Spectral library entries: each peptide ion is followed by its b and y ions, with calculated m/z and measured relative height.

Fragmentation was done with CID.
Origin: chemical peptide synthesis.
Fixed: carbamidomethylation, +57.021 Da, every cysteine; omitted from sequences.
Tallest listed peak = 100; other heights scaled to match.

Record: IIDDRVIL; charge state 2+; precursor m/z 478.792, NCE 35
(227.175 27.0) (b2)
(245.186 8.0) (y2)
(342.202 4.0) (b3)
(356.703 10.0) (b6^2)
(413.245 50.0) (b7^2)
(422.250 3.0) (y7^2)
(457.229 2.0) (b4)
(500.355 1.0) (y4)
(613.330 2.0) (b5)
(615.382 5.0) (y5)
(712.399 34.0) (b6)
(730.409 100.0) (y6)
(825.483 37.0) (b7)
(843.493 5.0) (y7)

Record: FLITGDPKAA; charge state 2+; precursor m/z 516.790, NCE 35
(161.092 7.0) (y2)
(261.160 19.0) (b2)
(289.187 27.0) (y3)
(330.172 2.0) (y7^2)
(374.244 8.0) (b3)
(386.240 21.0) (y4)
(436.747 41.0) (b8^2)
(443.256 3.0) (y9^2)
(472.266 100.0) (b9^2)
(475.292 10.0) (b4)
(501.267 11.0) (y5)
(532.313 7.0) (b5)
(558.288 16.0) (y6)
(647.340 12.0) (b6)
(659.336 28.0) (y7)
(744.393 51.0) (b7)
(772.420 41.0) (y8)
(872.488 33.0) (b8)
(943.525 6.0) (b9)

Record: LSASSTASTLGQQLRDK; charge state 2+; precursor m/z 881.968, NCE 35
(272.160 3.9) (b3)
(359.193 1.3) (b4)
(418.241 15.6) (y3)
(529.801 6.5) (y9^2)
(531.325 27.3) (y4)
(547.272 2.6) (b6)
(573.317 14.3) (y10^2)
(608.836 6.5) (y11^2)
(618.309 2.6) (b7)
(659.383 39.0) (y5)
(702.876 23.4) (y13^2)
(705.341 5.2) (b8)
(746.392 27.3) (y14^2)
(751.402 9.1) (b15^2)
(781.910 50.6) (y15^2)
(787.442 20.8) (y6)
(806.389 11.7) (b9)
(808.916 19.5) (b16^2)
(825.426 35.1) (y16^2)
(844.464 100.0) (y7)
(919.473 6.5) (b10)
(957.548 37.7) (y8)
(976.495 2.6) (b11)
(1058.595 42.8) (y9)
(1104.553 2.6) (b12)
(1145.627 96.1) (y10)
(1216.664 52.0) (y11)
(1232.612 5.2) (b13)
(1317.712 29.9) (y12)
(1345.696 2.6) (b14)
(1404.744 15.6) (y13)
(1491.776 9.1) (y14)
(1501.797 6.5) (b15)
(1562.813 5.2) (y15)
(1616.824 19.5) (b16)

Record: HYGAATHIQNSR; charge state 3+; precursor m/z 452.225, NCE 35
(262.151 1.0) (y2)
(301.130 33.0) (b2)
(309.172 3.0) (y5^2)
(358.151 1.0) (b3)
(369.670 32.0) (b7^2)
(376.194 9.0) (y3)
(377.701 15.0) (y6^2)
(426.212 13.0) (b8^2)
(428.225 7.0) (y7^2)
(429.188 4.0) (b4)
(463.744 7.0) (y8^2)
(490.241 5.0) (b9^2)
(499.262 5.0) (y9^2)
(500.225 4.0) (b5)
(504.252 42.0) (y4)
(527.773 72.0) (y10^2)
(547.262 1.0) (b10^2)
(590.778 3.0) (b11^2)
(601.273 16.0) (b6)
(609.305 100.0) (y11^2)
(617.337 33.0) (y5)
(738.332 6.0) (b7)
(754.395 7.0) (y6)
(855.443 3.0) (y7)

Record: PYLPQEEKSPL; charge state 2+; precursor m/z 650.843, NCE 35
(229.155 23.5) (y2)
(261.123 17.7) (b2)
(316.187 7.8) (y3)
(374.207 29.4) (b3)
(415.716 3.9) (y7^2)
(444.282 5.9) (y4)
(464.243 9.8) (y8^2)
(471.260 5.9) (b4)
(493.253 5.9) (b8^2)
(520.785 35.3) (y9^2)
(536.769 23.5) (b9^2)
(573.324 23.5) (y5)
(585.295 100.0) (b10^2)
(599.319 5.9) (b5)
(602.316 9.8) (y10^2)
(702.367 2.0) (y6)
(728.361 7.8) (b6)
(830.425 5.9) (y7)
(857.404 9.8) (b7)
(927.478 49.0) (y8)
(985.499 11.8) (b8)
(1040.562 15.7) (y9)
(1072.531 41.2) (b9)
(1169.584 3.9) (b10)

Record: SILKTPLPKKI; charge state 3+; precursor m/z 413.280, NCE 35
(132.102 2.0) (y1)
(201.123 21.0) (b2)
(243.176 13.0) (y4^2)
(260.197 7.0) (y2)
(299.718 3.0) (y5^2)
(314.207 3.0) (b3)
(320.705 26.0) (b6^2)
(348.244 5.0) (y6^2)
(377.247 3.0) (b7^2)
(388.292 3.0) (y3)
(398.768 19.0) (y7^2)
(442.302 1.0) (b4)
(462.816 20.0) (y8^2)
(485.345 56.0) (y4)
(519.358 100.0) (y9^2)
(543.350 4.0) (b5)
(553.868 11.0) (b10^2)
(575.900 2.0) (y10^2)
(598.429 2.0) (y5)
(640.403 9.0) (b6)
(695.481 11.0) (y6)
(753.487 4.0) (b7)
(796.529 8.0) (y7)

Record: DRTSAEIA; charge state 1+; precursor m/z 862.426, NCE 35
(272.135 1.0) (b2)
(460.215 1.0) (b4)
(531.252 3.0) (b5)
(660.295 34.0) (b6)
(747.400 100.0) (y7)
(773.379 16.0) (b7)